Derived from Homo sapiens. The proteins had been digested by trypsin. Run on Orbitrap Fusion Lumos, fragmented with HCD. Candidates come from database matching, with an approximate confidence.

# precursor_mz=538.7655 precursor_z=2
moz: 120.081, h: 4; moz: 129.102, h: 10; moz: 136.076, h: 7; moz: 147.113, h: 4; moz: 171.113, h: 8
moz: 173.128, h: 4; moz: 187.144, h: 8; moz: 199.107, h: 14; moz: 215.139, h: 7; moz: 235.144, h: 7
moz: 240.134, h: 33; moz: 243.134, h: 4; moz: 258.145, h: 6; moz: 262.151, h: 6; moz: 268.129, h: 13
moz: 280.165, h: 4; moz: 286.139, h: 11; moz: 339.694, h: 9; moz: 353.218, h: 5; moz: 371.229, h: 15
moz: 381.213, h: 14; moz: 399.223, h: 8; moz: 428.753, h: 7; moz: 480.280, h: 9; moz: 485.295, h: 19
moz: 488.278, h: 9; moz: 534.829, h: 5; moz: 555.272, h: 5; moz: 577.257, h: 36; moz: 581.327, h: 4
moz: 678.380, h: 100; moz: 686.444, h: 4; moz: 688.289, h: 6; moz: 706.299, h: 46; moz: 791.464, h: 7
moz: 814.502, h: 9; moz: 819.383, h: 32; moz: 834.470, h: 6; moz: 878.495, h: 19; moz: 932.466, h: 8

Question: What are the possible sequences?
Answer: [Carbamyl]-TLLEGEESR, strong

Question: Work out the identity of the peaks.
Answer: 240.134 -> b_2-18, 258.145 -> b_2, 262.151 -> y_2, 353.218 -> b_3-18, 371.229 -> b_3, 577.257 -> y_5, 688.289 -> y_6-18, 706.299 -> y_6, 819.383 -> y_7, 932.466 -> y_8

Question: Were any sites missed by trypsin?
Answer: No missed sites.

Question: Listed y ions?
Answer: y2, y5, y6, y7 and y8.

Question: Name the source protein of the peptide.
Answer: Keratin, type II cytoskeletal 1 (KRT1, P04264), residues 484 to 492.